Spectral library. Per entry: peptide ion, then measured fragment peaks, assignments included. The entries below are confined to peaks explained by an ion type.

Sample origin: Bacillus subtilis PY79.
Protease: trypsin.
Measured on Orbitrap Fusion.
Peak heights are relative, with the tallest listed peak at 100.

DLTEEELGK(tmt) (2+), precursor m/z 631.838
102.055 = 7 [immonium E]
197.129 = 5 [internal-LT-H2O]
201.124 = 48 [a2]
203.103 = 10 [internal-TE-CO]
213.088 = 9 [internal-TE-H2O]
215.140 = 4 [internal-LT]
229.119 = 16 [b2]
230.171 = 47 [intact tag]
231.098 = 19 [internal-TE]
241.083 = 10 [internal-EE-H2O]
259.093 = 10 [internal-EE]
312.157 = 18 [b3-H2O]
330.167 = 6 [b3]
342.131 = 3 [internal-TEE-H2O]
360.142 = 8 [internal-TEE]
376.277 = 48 [y1]
433.299 = 100 [y2]
441.200 = 6 [b4-H2O]
546.383 = 49 [y3]
570.243 = 3 [b5-H2O]
657.416 = 9 [y4-H2O]
675.426 = 35 [y4]
786.458 = 10 [y5-H2O]
804.470 = 30 [y5]
915.500 = 4 [y6-H2O]
933.511 = 13 [y6]
1034.560 = 4 [y7]
Certainty: 0.99

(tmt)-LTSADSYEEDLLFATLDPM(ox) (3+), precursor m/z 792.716
102.055 = 12 [immonium E]
120.081 = 26 [immonium F]
136.076 = 58 [immonium Y]
166.053 = 23 [y1]
199.108 = 22 [y2-CH4SO]
230.170 = 40 [intact tag]
263.106 = 100 [y2]
326.171 = 8 [internal-LDP]
356.109 = 7 [internal-EED-H2O]
374.122 = 8 [internal-EED]
378.134 = 10 [y3]
602.374 = 11 [b4]
717.399 = 51 [b5]
786.423 = 24 [b6-H2O]
804.433 = 48 [b6]
967.496 = 17 [b7]
1096.534 = 15 [b8]
1340.607 = 50 [b10]
Certainty: 0.99

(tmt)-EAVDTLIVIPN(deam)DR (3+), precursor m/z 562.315
102.055 = 17 [immonium E]
175.119 = 39 [y1]
230.171 = 76 [intact tag]
251.617 = 9 [y4^2]
290.147 = 88 [y2]
359.213 = 8 [b1]
388.148 = 5 [y3-NH3]
405.174 = 25 [y3]
430.251 = 15 [b2]
484.216 = 5 [y4-H2O]
485.200 = 9 [y4-NH3]
502.227 = 52 [y4]
529.320 = 20 [b3]
615.311 = 6 [y5]
644.347 = 70 [b4]
714.381 = 33 [y6]
727.384 = 42 [b5-H2O]
745.395 = 100 [b5]
827.465 = 13 [y7]
840.468 = 15 [b6-H2O]
858.479 = 90 [b6]
971.562 = 28 [b7]
Certainty: 0.99